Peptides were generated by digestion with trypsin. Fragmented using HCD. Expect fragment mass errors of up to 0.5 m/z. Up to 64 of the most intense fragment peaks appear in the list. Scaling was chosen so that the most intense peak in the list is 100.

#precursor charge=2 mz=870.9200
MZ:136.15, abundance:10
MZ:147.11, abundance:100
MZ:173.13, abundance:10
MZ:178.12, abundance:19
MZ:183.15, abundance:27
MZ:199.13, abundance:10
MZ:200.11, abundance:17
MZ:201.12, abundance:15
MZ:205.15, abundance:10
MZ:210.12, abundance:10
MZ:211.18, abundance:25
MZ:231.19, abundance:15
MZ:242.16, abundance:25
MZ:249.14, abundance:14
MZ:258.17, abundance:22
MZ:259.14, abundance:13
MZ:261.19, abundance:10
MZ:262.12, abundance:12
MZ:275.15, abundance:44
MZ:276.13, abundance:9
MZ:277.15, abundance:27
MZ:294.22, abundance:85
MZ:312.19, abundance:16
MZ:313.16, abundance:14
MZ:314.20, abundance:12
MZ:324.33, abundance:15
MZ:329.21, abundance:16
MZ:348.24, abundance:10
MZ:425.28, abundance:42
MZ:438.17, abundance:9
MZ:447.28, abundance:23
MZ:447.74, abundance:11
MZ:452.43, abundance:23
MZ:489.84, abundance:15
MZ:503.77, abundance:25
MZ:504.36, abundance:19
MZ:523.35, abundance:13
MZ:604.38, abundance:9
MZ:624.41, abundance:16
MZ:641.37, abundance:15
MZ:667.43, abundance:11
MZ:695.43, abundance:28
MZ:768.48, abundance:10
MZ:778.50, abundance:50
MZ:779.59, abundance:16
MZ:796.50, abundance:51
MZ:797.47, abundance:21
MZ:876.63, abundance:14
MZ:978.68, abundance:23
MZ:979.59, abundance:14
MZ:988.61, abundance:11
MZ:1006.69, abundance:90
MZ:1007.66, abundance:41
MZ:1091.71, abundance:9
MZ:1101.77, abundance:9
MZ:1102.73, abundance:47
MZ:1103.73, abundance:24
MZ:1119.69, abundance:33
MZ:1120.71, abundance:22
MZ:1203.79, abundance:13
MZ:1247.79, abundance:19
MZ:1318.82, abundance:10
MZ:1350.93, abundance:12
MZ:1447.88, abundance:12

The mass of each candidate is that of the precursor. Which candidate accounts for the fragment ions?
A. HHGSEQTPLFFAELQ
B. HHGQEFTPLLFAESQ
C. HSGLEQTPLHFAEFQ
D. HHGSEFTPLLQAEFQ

HHGSEFTPLLQAEFQ, candidate D. The b and y ions that match come to 5 for A, 3 for B, 11 for C and 13 for D.

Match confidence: almost certain, 99%
Annotated peaks:
- 147.11: y1
- 294.22: y2
- 275.15: b2
- 695.43: b6
- 796.50: b7
- 447.28: b8++
- 1006.69: b9
- 1119.69: b10
- 1247.79: b11
- 624.41: b11++
- 1318.82: b12
- 1447.88: b13
- 604.38: y5-H2O
- 778.50: b7-H2O
- 988.61: b9-H2O
- 667.43: a6
- 768.48: a7
- 1091.71: a10
- 779.59: b7-H2O M+1
- 797.47: b7 M+1
- 1007.66: b9 M+1
- 1120.71: b10 M+1